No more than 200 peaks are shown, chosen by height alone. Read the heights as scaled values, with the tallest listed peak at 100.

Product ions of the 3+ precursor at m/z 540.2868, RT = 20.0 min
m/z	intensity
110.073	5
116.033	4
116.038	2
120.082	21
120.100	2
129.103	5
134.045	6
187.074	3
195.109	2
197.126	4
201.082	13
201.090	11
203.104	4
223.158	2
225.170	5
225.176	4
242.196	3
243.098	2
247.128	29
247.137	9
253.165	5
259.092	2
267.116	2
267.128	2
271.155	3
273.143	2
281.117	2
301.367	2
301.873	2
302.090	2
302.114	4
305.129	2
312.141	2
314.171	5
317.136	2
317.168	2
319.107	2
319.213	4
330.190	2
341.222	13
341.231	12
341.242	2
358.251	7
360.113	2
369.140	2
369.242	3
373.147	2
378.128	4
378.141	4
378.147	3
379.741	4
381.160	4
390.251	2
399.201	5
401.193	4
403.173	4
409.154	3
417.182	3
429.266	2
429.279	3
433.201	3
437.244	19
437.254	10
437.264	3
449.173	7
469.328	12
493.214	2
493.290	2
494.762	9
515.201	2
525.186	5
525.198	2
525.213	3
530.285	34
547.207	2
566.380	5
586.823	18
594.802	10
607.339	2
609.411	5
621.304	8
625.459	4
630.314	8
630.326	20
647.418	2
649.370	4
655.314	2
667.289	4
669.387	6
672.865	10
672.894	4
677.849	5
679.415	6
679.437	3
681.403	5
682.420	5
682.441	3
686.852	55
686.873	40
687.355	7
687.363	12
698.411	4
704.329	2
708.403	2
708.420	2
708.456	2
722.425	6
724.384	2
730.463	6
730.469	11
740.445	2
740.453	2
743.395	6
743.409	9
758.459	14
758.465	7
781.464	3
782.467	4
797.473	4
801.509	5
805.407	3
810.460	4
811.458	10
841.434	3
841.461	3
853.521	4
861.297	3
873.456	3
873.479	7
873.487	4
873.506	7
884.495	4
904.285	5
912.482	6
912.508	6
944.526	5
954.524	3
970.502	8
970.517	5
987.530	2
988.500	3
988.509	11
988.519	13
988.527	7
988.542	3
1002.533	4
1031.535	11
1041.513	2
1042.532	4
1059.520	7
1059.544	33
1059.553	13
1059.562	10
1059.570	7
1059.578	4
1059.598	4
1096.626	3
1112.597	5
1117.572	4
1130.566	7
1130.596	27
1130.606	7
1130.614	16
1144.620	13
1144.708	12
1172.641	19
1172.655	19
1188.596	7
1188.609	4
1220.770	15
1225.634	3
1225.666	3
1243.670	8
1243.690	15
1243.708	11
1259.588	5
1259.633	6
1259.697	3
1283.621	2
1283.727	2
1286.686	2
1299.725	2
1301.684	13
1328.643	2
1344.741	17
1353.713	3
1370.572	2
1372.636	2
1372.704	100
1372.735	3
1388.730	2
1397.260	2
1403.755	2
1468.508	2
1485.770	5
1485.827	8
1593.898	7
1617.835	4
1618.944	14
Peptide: RLAKAAFDDAIAELD (99%)
Modifications: none | Chemical formula: C71H115N19O24 | Calculated mass: 1617.8362 Da | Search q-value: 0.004 | Protein: 14-3-3 protein epsilon (YWHAE, P62258) | Protein positions: 193-207 | Taxon: Homo sapiens | Measured neutral mass: 1617.839 Da | Order taken from the database: R1-A3, A5-F7
Explained peaks: 116.033 -> y1-H2O | 120.082 -> imm. F | 134.045 -> y1 | 242.196 -> a2 | 247.128 -> y2 | 253.165 -> b2-NH3 | 314.171 -> int. IAE | 341.231 -> b3 | 378.128 -> int. FDD | 379.741 -> b7++ | 437.254 -> b8++ | 469.328 -> b4 | 494.762 -> b9++ | 530.285 -> b10++ | 586.823 -> b11++ | 677.849 -> b13-H2O++ | 686.873 -> b13++ | 740.453 -> b7-H2O | 743.409 -> b14++ | 758.465 -> b7 | 873.506 -> b8 | 970.517 -> b9-H2O | 988.519 -> b9 | 1042.532 -> b10-NH3 | 1059.562 -> b10 | 1172.641 -> b11 | 1225.666 -> b12-H2O | 1243.670 -> b12 | 1372.704 -> b13 | 1485.827 -> b14

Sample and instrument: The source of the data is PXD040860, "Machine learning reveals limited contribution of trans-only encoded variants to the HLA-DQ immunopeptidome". Material from Homo sapiens was analysed. Experimental condition: run type: fraction series; strain: IHW09061; material: HLA-homozygous B lymphoblastoid cells; medium: RPMI with 15% fetal bovine serum and sodium pyruvate; extract: HLA-DQ-bound peptides (SPVL3 antibody affinity eluate); fraction: RP-HPLC fraction 23. The peptides were not produced by a protease digestion step. Data acquired on TripleTOF 5600.